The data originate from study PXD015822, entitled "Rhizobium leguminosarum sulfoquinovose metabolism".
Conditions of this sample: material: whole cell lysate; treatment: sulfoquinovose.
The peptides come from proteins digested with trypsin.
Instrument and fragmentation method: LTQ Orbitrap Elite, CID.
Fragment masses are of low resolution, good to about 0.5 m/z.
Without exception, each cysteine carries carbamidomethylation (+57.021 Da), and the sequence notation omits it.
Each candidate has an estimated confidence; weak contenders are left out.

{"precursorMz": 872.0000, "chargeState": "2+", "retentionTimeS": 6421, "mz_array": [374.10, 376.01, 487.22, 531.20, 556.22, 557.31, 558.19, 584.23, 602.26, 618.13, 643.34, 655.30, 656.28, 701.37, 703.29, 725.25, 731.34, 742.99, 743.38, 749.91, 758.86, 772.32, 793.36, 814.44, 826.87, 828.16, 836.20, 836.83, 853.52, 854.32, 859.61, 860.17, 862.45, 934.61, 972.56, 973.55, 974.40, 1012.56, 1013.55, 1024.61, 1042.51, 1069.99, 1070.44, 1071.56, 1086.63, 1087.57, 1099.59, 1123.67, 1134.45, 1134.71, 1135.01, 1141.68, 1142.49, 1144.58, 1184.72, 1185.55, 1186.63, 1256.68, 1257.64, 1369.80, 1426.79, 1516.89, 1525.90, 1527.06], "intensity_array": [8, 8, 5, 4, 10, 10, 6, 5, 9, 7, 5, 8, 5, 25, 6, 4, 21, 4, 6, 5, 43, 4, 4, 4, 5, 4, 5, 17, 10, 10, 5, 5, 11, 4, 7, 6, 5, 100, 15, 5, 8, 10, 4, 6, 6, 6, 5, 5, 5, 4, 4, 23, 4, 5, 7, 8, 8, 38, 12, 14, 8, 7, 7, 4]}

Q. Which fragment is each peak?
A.
* 531.20 = y5
* 701.37 = y7 +GL
* 814.44 = y8 +I
* 1012.56 = y10 +PT
* 1141.68 = y11 +E
* 1256.68 = y12 +D
* 1369.80 = y13 +L
* 1516.89 = y14 +F
* 758.86 = y14(2+)
* 374.10 = b3 +ILF
* 487.22 = b4 +L
* 602.26 = b5 +D
* 731.34 = b6 +E
* 1042.51 = b9 +PTI
* 1099.59 = b10 +G
* 1426.79 = b13 +LDV
* 1525.90 = b14 +V
* 1123.67 = y11-H2O
* 584.23 = b5-H2O
* 1024.61 = b9-H2O
* 703.29 = a6
* 1071.56 = a10
* 1184.72 = a11
* 1013.55 = y10 isotope
* 1142.49 = y11 isotope
* 1257.64 = y12 isotope
* 1527.06 = b14 isotope

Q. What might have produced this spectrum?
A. ILFLDEPTIGLDVVAK (99%)

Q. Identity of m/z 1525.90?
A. The signal at m/z 1525.90 corresponds to b14, namely the first 14 residues (ILFLDEPTIGLDVV), charge 1+.

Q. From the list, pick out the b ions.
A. b3, b4, b5, b6, b9, b10, b13 and b14.

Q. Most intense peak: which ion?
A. That's y10 at m/z 1012.56, in other words the last 10 residues (PTIGLDVVAK), charge 1+.

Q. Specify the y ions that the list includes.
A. y5, y7, y8, y10, y11, y12, y13 and y14.